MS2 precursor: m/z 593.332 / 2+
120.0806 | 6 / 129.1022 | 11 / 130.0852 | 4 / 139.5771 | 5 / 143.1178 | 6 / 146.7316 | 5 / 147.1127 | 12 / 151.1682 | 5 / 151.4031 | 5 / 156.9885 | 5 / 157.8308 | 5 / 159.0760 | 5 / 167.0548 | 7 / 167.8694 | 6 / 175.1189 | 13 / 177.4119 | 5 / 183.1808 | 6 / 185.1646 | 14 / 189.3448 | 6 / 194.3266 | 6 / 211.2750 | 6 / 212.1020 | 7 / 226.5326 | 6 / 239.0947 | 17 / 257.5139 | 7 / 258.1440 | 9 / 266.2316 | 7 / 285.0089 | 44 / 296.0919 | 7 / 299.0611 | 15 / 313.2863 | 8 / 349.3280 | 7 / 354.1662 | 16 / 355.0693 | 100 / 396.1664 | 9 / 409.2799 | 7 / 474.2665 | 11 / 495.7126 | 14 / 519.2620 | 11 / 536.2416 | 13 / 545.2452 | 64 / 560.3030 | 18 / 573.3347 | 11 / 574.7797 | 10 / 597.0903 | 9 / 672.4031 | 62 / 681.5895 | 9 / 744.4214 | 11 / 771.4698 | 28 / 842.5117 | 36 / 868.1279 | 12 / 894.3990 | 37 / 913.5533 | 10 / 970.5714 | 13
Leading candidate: ASGGAAVVVAIDR
How sure: near certain
Modifications: none | Chemical formula: C50H88N16O17 | Theoretical neutral mass: 1184.6513 Da | Matched intensity: 24% | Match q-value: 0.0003 | Source protein: C-type cytochrome biogenesis protein CcmI (THSYN_22425, A0A2K8UCX1) | Species: Candidatus Thiodictyon | Neutral mass: 1184.649 Da
Peak annotations: 175.1189 y(1), 474.2665 y(4), 573.3347 y(5), 672.4031 y(6), 771.4698 y(7), 842.5117 y(8), 913.5533 y(9), 970.5714 y(10), 159.0760 b(2)

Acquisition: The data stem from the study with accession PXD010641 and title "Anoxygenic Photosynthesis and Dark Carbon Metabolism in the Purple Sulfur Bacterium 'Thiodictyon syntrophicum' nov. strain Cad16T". Derived from Candidatus Thiodictyon syntrophicum str. Cad16. Cell pellets lysed in sodium deoxycholate, sonicated, digested with iST kit; nanoLC C18 column, Q Exactive DDA, label-free quantification with MaxQuant. Proteins were subjected to digestion with trypsin. Fragmentation was carried out by HCD, with Q Exactive as the instrument.